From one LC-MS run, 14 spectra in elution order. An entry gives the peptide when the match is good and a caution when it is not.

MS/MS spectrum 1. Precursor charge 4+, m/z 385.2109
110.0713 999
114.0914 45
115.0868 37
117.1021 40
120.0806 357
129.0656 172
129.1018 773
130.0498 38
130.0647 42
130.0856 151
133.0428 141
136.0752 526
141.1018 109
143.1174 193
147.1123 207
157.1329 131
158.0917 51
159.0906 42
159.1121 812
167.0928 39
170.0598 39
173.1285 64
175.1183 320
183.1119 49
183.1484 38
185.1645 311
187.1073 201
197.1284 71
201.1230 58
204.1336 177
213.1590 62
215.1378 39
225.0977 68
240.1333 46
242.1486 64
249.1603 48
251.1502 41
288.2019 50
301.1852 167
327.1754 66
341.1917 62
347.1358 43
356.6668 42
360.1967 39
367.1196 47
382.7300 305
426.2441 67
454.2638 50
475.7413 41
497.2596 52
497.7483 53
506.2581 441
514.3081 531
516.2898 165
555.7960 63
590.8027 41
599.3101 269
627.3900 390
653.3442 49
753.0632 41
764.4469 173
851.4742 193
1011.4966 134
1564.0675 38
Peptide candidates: unidentified

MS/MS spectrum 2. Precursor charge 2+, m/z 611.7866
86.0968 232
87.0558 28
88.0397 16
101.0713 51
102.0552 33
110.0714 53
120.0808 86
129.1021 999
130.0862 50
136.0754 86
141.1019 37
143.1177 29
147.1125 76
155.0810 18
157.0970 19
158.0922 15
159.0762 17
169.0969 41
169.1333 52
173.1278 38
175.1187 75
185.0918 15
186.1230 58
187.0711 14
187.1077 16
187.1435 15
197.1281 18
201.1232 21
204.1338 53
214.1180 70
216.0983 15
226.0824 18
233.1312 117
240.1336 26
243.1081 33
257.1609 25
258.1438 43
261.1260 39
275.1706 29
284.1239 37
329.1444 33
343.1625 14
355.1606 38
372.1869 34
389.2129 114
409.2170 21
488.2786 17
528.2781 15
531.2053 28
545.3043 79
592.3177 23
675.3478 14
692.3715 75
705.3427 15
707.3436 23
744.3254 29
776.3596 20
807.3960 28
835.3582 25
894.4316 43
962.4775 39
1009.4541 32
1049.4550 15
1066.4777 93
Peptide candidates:
1. [Carbamidomethyl]-VGDSDFGVNQK (probable, 90%)
Modifications: carbamidomethylation on the N-terminus | Monoisotopic mass: 1221.5626 Da | Protein match: DUF1499 domain-containing protein (PTTT1_LOCUS21154, A0A8J9TL52) | Protein positions: 164-174 | Order not shown by the fragments: none
Peak annotations:
a1 129.10
y3 389.21
y10 1066.48
immonium F 120.08
y5 545.30
y1 147.11
y6 692.37
b2 214.12
a2 186.12
immonium Q 101.07
y1-NH3 130.09
y2-NH3 258.14
y8 894.43
y3-NH3 372.19
b3 329.14
NQ internal 243.11
y9 1009.45
y2 275.17
b5 531.21
immonium N 87.06
y7 807.40
y2-H2O 257.16
b1 157.10
y4 488.28
immonium D 88.04
y5-NH3 528.28
y10-NH3 1049.46
y6-NH3 675.35

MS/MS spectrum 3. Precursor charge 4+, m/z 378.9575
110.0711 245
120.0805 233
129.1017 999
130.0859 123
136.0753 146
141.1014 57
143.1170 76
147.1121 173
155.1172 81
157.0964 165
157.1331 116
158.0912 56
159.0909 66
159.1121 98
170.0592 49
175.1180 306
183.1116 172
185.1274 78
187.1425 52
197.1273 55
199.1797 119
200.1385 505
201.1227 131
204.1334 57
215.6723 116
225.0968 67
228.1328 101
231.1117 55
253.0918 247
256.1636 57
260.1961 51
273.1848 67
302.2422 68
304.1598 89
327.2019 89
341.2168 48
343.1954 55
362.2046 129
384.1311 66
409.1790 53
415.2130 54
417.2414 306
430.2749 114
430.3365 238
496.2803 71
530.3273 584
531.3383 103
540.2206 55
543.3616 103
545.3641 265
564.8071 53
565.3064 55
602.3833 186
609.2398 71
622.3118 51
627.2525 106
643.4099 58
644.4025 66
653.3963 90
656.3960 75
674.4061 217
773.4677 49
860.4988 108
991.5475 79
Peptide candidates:
1. IGVDHMSVEDLK[Trimethyl]K (probable, 90%)
Modifications: trimethylation on K12 | Monoisotopic mass: 1511.8018 Da | Protein match: Ribosomal protein (PTTT1_LOCUS25626, A0A8J9X2Z5) | Protein positions: 91-103 | Order not shown by the fragments: I1-V3, L11-K12
Peak annotations:
y1-H2O 129.10
y4 545.36
immonium H 110.07
y3 430.34
y5 674.41
y1 147.11
y1-NH3 130.09
y3++ 215.67
y7 860.50
y8 991.55
a2 143.12
y5-H2O 656.40
y8++ 496.28
y4++ 273.18
DHM internal 384.13
y9++ isotope 565.31
y10+++ 415.21
y9++ 564.81
GVDH internal 409.18
y10++ 622.31
y6 773.47

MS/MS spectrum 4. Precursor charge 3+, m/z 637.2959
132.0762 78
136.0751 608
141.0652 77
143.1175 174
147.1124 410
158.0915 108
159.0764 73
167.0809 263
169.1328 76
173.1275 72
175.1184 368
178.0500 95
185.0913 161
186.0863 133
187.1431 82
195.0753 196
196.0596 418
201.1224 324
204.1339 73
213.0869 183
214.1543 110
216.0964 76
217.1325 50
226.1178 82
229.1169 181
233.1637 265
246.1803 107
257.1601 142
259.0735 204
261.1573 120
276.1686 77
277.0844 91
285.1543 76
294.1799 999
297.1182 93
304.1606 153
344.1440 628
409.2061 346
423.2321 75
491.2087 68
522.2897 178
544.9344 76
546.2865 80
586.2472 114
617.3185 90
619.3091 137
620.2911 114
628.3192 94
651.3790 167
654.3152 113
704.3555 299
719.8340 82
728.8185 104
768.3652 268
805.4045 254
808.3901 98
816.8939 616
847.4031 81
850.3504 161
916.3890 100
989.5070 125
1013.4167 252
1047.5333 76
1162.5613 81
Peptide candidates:
1. EM[Oxidation]PPFEDNKTSALEER at M+1 (confident, 99%)
Modifications: oxidation on M2 | Monoisotopic mass: 1907.8571 Da | Protein match: AP-2 complex subunit alpha (AP1alpha, B7FY75) | Protein positions: 657-672 | Order not shown by the fragments: E1-M2, F5-E6, N8-K9, L13-E14
Peak annotations:
y14++ 816.89
y1 175.12
y6 704.36
y13++ 768.37
y7 805.40
b2-H2O 259.07
b2-CH4SO 213.09
y2 304.16
PPFED internal 586.25
y1-NH3 158.09
y14-NH3++ 808.39
b2 277.08
y5 617.32
y12++ 719.83
y10 1162.56
y4 546.29
y14+++ 544.93
y9 1047.53

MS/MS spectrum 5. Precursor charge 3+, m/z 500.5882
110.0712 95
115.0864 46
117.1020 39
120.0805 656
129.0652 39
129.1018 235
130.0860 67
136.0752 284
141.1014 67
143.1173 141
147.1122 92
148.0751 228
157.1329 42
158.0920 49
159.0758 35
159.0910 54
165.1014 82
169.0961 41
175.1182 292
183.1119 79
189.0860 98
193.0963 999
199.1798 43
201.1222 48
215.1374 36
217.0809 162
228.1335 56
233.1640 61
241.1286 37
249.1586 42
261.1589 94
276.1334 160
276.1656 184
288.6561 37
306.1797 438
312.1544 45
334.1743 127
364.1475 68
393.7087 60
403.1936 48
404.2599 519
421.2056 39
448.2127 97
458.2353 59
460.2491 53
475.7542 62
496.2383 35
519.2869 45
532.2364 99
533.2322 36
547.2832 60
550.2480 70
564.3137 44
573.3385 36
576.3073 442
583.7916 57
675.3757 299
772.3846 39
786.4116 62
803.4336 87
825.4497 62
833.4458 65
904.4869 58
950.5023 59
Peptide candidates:
1. [Carbamidomethyl]-YLSEFQVGDTRK (likely, 70%)
Peak annotations:
a1 193.10
immonium F 120.08
y3 404.26
y5 576.31
a2 306.18
y6 675.38
immonium Y 136.08
y1-H2O 129.10
SE internal 217.08
FQ internal 276.13
b2 334.17
b4-H2O 532.24
SE-CO internal 189.09
y1 147.11
y7 803.43
LS-H2O internal 183.11
b4 550.25
SEF internal 364.15
y1-NH3 130.09
y8++ 475.75
y7-NH3 786.41
y7-NH3++ 393.71
y8 950.50
y10++ 583.79
QV internal 228.13
LS internal 201.12
b3-H2O 403.19
y4 519.29
b3 421.21
y5++ 288.66

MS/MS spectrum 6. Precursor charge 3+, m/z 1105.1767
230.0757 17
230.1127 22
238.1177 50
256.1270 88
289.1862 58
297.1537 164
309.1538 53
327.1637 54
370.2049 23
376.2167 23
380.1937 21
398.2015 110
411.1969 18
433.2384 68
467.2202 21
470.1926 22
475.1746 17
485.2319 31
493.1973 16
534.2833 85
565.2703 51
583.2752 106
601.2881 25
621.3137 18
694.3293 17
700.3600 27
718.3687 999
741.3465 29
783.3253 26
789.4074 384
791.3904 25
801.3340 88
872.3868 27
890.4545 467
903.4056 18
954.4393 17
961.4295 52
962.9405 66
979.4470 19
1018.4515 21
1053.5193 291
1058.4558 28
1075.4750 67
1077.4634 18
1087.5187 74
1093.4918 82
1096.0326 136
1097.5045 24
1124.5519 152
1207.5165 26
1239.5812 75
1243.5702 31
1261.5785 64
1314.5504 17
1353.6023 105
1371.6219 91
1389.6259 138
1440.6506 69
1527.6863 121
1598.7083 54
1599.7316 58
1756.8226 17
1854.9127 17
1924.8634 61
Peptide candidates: none found

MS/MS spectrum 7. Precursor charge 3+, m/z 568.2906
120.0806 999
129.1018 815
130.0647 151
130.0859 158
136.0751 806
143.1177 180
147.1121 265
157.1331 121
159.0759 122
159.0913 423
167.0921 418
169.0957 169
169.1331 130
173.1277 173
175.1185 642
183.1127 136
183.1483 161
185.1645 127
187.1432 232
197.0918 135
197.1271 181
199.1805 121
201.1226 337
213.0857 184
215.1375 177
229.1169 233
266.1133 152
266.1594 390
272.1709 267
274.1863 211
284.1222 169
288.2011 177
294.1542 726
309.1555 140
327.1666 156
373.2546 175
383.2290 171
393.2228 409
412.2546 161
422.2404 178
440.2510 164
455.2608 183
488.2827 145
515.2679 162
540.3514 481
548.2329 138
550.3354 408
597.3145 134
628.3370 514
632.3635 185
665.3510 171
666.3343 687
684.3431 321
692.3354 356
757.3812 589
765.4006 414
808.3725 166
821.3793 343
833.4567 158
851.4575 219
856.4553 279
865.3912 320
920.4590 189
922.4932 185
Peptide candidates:
1. [Carbamidomethyl]-HVVFGSVVEGM[Oxidation]DVVR (possible, 45%)
2. H[Carbamidomethyl]VVFGSVVEGM[Oxidation]DVVR (unlikely, 30%)
Peak annotations (top candidate):
immonium F 120.08
b2 294.15
b6-H2O 666.33
y1 175.12
y7-CH4SO 757.38
y6-CH4SO 628.34
a1 167.09
b7-H2O 765.40
b3 393.22
a2 266.16
y6 692.34
y7 821.38
b6 684.34
y8-CH4SO 856.46
y2 274.19
y3 373.25
y4 488.28
y5-H2O++ 309.16
b5 597.31

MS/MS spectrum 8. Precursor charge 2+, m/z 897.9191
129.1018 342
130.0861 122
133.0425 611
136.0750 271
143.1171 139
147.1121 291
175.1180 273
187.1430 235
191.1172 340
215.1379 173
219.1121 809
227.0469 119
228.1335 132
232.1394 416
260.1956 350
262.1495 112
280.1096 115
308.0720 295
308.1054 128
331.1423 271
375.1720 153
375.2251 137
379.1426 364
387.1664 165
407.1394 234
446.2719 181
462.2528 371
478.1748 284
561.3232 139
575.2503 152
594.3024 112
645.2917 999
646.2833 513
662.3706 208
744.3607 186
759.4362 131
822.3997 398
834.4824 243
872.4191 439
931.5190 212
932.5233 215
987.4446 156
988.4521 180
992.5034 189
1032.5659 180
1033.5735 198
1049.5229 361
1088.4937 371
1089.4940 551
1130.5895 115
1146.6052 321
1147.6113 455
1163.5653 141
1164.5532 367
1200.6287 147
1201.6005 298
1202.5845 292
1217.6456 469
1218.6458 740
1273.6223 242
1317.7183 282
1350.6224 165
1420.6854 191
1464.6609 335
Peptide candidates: none found

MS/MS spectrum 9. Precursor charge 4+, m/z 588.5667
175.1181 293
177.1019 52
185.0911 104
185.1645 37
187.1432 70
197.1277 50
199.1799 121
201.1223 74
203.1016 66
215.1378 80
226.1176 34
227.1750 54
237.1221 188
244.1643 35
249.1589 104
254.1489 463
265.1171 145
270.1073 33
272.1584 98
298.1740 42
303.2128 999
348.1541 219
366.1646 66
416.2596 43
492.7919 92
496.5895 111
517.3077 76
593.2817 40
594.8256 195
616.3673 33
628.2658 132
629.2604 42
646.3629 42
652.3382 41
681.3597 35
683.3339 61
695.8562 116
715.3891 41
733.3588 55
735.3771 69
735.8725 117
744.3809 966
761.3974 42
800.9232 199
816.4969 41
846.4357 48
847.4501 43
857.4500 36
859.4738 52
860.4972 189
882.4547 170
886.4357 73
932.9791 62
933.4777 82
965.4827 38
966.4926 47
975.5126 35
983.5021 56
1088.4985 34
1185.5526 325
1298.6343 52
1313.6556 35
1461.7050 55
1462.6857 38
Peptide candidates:
1. GTLLTTYLPSDGRDPFVVDKR at M+1 (confident, 99%)
Modifications: none | Monoisotopic mass: 2349.2329 Da | Protein match: Isocitrate dehydrogenase [NAD(+)] 1, mitochondrial (IDH1, B7G620) | Protein positions: 204-224 | Order not shown by the fragments: G1-L3, G12-D14, P15-V17, V18-D19
Peak annotations:
y2 303.21
y13++ 744.38
b3-H2O 254.15
y1 175.12
TTY-H2O internal 348.15
y14++ 800.92
y10++ 594.83
y7 860.50
TY-CO internal 237.12
y15++ 882.45
TY internal 265.12
PSDGRD internal 628.27
LL-CO internal 199.18
y13-NH3++ 735.87
y12++ 695.86
y13+++ 496.59
PS internal 185.09
b3 272.16
y16++ isotope 933.48
TL internal 215.14
y4 517.31
TL-CO internal 187.14
y13-H2O++ 735.38
TTY internal 366.16
TT internal 203.10
y16++ 932.98
y17++ 983.50
LL internal 227.18
TL-H2O internal 197.13
LPS internal 298.17
y11++ 652.34
a3 244.16

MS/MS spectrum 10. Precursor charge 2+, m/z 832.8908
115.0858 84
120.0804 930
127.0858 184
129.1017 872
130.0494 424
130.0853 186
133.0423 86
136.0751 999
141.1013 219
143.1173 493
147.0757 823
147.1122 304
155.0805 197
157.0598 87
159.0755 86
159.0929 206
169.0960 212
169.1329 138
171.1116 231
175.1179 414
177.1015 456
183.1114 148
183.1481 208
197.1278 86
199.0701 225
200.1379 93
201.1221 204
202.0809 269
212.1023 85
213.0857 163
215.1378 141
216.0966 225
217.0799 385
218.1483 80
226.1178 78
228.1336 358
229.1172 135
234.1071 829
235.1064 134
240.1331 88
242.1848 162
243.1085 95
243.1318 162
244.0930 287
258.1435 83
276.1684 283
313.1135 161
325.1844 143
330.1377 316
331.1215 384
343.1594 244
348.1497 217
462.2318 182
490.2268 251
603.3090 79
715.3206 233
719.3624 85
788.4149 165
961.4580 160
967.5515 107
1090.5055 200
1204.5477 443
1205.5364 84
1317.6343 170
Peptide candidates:
1. GGLDFLKDDENINSQ (confident, 99%)
Modifications: none | Monoisotopic mass: 1663.7689 Da | Protein match: Ribulose bisphosphate carboxylase large chain (rbcL, Q9TK52) | Protein positions: 199-213 | Termini: one end was not made by the enzyme | Order not shown by the fragments: G1-L3, K7-D9
Peak annotations:
immonium F 120.08
y2 234.11
y1 147.08
GL-CO internal 143.12
b11 1204.55
y1-NH3 130.05
y2-NH3 217.08
y3-NH3 331.12
b3 228.13
y3-H2O 330.14
EN internal 244.09
NS internal 202.08
b5 490.23
b4 343.16
GL internal 171.11
y2-H2O 216.10
y3 348.15
LD-CO internal 201.12
b10 1090.51
a5 462.23
b12 1317.63
LK internal 242.18
b9 961.46
LD internal 229.12
a3 200.14
b6 603.31

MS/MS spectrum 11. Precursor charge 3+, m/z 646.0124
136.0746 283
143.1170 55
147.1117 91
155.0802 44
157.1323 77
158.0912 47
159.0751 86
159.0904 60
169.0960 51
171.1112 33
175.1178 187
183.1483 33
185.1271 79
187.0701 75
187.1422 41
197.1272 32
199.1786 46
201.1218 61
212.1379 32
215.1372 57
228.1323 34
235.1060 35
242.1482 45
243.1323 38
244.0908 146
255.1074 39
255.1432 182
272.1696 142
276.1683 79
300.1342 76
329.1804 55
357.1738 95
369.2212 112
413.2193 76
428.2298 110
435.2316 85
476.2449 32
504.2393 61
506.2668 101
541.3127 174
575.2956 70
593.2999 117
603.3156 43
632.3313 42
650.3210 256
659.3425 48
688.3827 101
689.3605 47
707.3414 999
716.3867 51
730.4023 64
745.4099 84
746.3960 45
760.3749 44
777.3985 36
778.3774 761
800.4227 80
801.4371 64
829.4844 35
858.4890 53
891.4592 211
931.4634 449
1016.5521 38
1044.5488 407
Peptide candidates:
1. DAGLFKPAMIIAGGSAYPR at M+1 (confident, 99%)
Modifications: none | Monoisotopic mass: 1934.0084 Da | Protein match: Serine hydroxymethyltransferase (PTTT1_LOCUS44092, A0A8J9TKJ8) | Protein positions: 177-195 | Order not shown by the fragments: D1-A2, P7-A8
Peak annotations:
y7 707.34
y8 778.38
b9 931.46
b10 1044.55
immonium Y 136.07
y6 650.32
y9 891.46
y1 175.12
y2-NH3 255.14
b3 244.09
y2 272.17
y5 593.30
KPAM internal 428.23
y4 506.27
b4 357.17
a2 159.08
y3 435.23
b8 800.42
FK internal 276.17
IA internal 185.13
IA-CO internal 157.13
PAMI internal 413.22
PAM internal 300.13
b2 187.07
b5 504.24
a4 329.18
GL-CO internal 143.12
y14++ 716.39
PA internal 169.10
y1-NH3 158.09
AGL internal 242.15
y8-H2O 760.37
b6 632.33
a10 1016.55
AY internal 235.11
GL internal 171.11
a5 476.24

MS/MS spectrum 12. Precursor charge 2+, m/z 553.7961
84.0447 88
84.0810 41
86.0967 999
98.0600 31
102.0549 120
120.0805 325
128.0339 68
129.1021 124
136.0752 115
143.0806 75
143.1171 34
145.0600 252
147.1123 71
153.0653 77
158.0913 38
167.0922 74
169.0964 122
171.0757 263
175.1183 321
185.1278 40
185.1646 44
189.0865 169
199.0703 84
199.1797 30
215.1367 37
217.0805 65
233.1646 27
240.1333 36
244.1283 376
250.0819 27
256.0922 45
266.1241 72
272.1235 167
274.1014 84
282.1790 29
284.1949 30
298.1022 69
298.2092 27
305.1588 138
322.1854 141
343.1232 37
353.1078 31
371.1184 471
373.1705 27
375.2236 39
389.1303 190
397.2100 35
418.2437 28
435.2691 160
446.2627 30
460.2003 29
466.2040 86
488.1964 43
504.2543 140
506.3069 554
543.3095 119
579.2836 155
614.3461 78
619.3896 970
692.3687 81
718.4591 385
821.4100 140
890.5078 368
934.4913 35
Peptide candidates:
1. DTD[Carbamidomethyl]VLALFR (likely, 75%)
Peak annotations:
immonium L/I 86.10
y5 619.39
y4 506.31
b3-H2O 371.12
y6 718.46
D[Carbamidomethyl]V-CO internal 244.13
y7 890.51
immonium F 120.08
y1 175.12
b3 389.13
a2 189.09
D[Carbamidomethyl]V internal 272.12
y3 435.27
y2 322.19
y2-NH3 305.16
TD[Carbamidomethyl] internal 274.10
b2-H2O 199.07
b2 217.08
TD[Carbamidomethyl]-H2O internal 256.09
b4 488.20
LA internal 185.13
y1-NH3 158.09
VLA internal 284.19
a4 460.20
y3-NH3 418.24
LAL internal 298.21
TD[Carbamidomethyl]V internal 373.17

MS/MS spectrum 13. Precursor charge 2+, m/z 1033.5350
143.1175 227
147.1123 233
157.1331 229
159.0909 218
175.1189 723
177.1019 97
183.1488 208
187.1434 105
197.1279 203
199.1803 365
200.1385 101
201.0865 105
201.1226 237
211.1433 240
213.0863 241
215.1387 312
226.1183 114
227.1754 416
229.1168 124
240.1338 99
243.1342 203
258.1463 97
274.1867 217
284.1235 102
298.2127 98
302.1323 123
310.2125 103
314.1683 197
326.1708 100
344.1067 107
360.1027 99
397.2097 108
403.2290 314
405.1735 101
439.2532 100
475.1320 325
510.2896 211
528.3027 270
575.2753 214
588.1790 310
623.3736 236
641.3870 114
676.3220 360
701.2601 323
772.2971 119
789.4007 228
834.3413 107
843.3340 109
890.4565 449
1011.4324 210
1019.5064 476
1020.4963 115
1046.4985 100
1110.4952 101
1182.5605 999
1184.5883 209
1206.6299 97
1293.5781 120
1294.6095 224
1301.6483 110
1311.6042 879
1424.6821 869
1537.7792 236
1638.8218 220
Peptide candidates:
1. LLAETLLEYETLTGDEVR at M+1 (probable, 90%)
Modifications: none | Monoisotopic mass: 2064.0627 Da | Protein match: AAA+ ATPase domain-containing protein (PTTT1_LOCUS16708, A0A8J9X1F7) | Protein positions: 488-505 | Order not shown by the fragments: T11-L12, G14-D15
Peak annotations:
y10 1182.56
y11 1311.60
y12 1424.68
y1 175.12
y9 1019.51
y8 890.46
b2 227.18
a2 199.18
y6 676.32
y3 403.23
TL internal 215.14
b5 528.30
EV-CO internal 201.12
y13 1537.78
b6-H2O 623.37
y14 1638.82
y2 274.19
y5 575.28
b5-H2O 510.29
LE internal 243.13
TL-H2O internal 197.13
LAE internal 314.17
EV internal 229.12
AET internal 302.13
b6 641.39
AE internal 201.09
TL-CO internal 187.14
AET-H2O internal 284.12
b3 298.21

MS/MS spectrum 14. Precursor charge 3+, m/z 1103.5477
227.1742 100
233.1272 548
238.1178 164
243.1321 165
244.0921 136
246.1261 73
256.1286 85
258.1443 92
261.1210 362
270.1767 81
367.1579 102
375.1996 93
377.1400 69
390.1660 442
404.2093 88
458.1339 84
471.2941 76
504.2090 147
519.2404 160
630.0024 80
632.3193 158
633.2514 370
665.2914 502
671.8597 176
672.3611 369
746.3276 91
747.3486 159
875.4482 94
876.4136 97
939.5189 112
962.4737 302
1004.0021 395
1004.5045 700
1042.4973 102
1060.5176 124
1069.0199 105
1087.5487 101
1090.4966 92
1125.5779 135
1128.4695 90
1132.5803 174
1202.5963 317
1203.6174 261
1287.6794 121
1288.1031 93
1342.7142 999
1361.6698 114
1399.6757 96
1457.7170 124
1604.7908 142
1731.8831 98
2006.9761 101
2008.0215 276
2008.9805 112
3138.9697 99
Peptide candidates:
1. ASPYENELGVIEPTGFFDPLGLSKDIDQEK (probable, 90%)
Modifications: none | Monoisotopic mass: 3307.6136 Da | Protein match: Protein fucoxanthin chlorophyll a/c protein (PTTT1_LOCUS22645, A0A8J9S671) | Protein positions: 30-59 | Termini: one end was not made by the enzyme | Order not shown by the fragments: A1-P3, Y4-E12, T14-F16, P19-L20, G21-L22, Q28-K30
Peak annotations:
y12 1342.71
y18++ isotope 1004.50
PTGFFD internal 665.29
PYE internal 390.17
y18++ 1004.00
PYENE internal 633.25
y8 962.47
y12++ 671.86
y10 1132.58
b3-H2O 238.12
y4 519.24
y6 747.35
y5 632.32
PYEN internal 504.21
y14 1604.79
y13 1457.72
b10-H2O 1042.50
y18 2006.98
b13 1399.68
y7 875.45
y2-H2O 258.14
PYENEL internal 746.33
y3 404.21
b3 256.13

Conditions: Organism: Phaeodactylum tricornutum. Recorded for this sample: material: cells. enzyme=trypsin. Instrument used: Q Exactive Plus.